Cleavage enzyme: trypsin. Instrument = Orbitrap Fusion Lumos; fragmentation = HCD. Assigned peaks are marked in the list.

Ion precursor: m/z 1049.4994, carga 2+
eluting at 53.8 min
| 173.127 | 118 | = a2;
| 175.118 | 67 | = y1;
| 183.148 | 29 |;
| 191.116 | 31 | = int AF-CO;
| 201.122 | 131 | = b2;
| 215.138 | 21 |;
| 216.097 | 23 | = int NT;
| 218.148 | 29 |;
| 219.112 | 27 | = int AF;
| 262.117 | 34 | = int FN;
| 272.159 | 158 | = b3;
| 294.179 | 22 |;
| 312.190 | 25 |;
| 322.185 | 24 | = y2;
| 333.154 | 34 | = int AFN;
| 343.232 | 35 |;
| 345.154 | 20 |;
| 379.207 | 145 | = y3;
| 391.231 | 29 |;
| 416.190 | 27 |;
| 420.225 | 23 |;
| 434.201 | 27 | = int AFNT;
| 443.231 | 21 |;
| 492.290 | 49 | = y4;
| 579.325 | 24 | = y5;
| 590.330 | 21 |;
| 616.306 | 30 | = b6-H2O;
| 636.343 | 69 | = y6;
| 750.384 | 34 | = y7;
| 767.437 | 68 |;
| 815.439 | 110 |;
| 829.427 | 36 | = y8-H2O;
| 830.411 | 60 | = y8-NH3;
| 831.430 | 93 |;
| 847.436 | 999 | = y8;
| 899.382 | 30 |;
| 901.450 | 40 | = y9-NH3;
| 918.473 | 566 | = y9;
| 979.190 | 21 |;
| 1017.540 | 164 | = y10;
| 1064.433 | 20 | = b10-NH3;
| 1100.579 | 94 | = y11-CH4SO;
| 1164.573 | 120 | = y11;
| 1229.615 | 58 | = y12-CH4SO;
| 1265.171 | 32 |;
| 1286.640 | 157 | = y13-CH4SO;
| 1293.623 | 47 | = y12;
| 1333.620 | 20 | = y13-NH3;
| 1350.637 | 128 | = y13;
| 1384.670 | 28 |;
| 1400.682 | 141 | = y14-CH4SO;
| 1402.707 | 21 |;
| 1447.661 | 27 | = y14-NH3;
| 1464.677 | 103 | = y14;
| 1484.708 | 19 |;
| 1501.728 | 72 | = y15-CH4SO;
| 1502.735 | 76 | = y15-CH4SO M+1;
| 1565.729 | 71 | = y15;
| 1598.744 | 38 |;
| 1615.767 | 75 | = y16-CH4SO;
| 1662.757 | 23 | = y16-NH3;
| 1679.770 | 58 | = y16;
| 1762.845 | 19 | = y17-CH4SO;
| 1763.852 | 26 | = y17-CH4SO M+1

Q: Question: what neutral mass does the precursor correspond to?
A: Result 2096.984 Da; calc: (m/z − 1.00728) × 2.

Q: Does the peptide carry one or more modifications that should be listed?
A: Yes, the peptide carries oxidation on M10.

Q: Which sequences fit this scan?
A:
1. TVAFNTNGEM(+15.99)VAPNGSIGFR - confident, 99%